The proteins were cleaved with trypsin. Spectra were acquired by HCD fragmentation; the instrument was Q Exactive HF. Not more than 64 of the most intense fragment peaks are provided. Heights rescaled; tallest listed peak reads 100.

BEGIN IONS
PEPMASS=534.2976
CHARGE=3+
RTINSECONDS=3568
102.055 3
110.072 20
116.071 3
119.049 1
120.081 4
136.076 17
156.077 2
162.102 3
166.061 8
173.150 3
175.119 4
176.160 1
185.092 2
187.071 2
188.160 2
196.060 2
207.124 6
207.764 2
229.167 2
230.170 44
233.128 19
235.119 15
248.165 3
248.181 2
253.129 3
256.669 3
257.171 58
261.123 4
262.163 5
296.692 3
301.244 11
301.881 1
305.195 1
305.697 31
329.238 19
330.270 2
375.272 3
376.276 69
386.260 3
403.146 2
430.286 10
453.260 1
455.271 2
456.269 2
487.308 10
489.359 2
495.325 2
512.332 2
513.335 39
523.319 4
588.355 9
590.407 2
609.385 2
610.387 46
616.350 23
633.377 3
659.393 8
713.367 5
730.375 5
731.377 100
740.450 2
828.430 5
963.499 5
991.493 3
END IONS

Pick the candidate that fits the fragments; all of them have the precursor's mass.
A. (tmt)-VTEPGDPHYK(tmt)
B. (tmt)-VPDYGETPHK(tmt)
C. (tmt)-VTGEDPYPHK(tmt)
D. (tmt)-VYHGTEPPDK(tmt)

Choice C, (tmt)-VTGEDPYPHK(tmt). Ion types: b and y; matched: 4 for A, 7 for B, 12 for C and 3 for D.

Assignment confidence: very strong
Peak labels: 376.276 (y1) | 513.335 (y2) | 257.171 (y2++) | 610.387 (y3) | 305.697 (y3++) | 329.238 (b1) | 430.286 (b2) | 487.308 (b3) | 616.350 (b4) | 731.377 (b5) | 828.430 (b6) | 991.493 (b7) | 495.325 (y2-H2O) | 713.367 (b5-H2O) | 301.244 (a1) | 588.355 (a4) | 963.499 (a7) | 187.071 (int GE) | 207.124 (int PH-CO) | 233.128 (int PY-CO) | 235.119 (int PH) | 261.123 (int PY) | 403.146 (int TGED) | 102.055 (E immonium) | 110.072 (H immonium) | 136.076 (Y immonium) | 230.170 (tag ion)